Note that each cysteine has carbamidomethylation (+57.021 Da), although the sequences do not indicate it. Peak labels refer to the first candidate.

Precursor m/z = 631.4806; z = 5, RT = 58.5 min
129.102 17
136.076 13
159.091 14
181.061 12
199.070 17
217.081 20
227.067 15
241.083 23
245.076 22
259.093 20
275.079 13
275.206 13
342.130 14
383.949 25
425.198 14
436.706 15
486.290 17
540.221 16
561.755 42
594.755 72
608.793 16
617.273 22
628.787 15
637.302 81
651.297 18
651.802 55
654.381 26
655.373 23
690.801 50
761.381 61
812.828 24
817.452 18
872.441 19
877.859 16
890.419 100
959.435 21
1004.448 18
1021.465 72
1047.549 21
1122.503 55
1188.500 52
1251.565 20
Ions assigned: 129.10 (y(1)-H2O); 136.08 (imm. Y); 159.09 (imm. W); 217.08 (internal ED-CO); 227.07 (internal ED-H2O); 241.08 (internal EE-H2O); 245.08 (internal ED); 259.09 (internal EE); 275.21 (y(2)); 425.20 (b(3)); 436.71 (y(7)-H2O^2); 540.22 (b(4)); 561.76 (y(9)^2); 594.76 (b(10)^2); 617.27 (y(10)-H2O^2); 651.30 (b(11)^2); 690.80 (y(11)^2); 761.38 (y(6)); 812.83 (y(13)^2); 890.42 (y(7)); 959.44 (b(7)); 1004.45 (y(8)-NH3); 1021.47 (y(8)); 1122.50 (y(9)); 1188.50 (b(10)); 1251.57 (y(10))
Likeliest peptide: WTHDKYQGDGIVEDEEETMENNEEKK, 99%
Chemical formula: C132H197N35O53S | Theoretical neutral mass: 3152.3517 Da | Mass error: +4.7 ppm | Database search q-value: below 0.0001 | From protein: Bcl-2-associated transcription factor 1 (BCLAF1, Q9NYF8) | Location: 887-912 | Organism: Homo sapiens

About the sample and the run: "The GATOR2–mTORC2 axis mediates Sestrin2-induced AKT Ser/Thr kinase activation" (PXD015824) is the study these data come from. Source species: Homo sapiens. The sample: strain: HepG2; material: cell lysate; extract: anti-Flag pull-down; time: 24 h after adenovirus. Digested with trypsin. Precursors were fragmented using HCD; instrument: Orbitrap Fusion.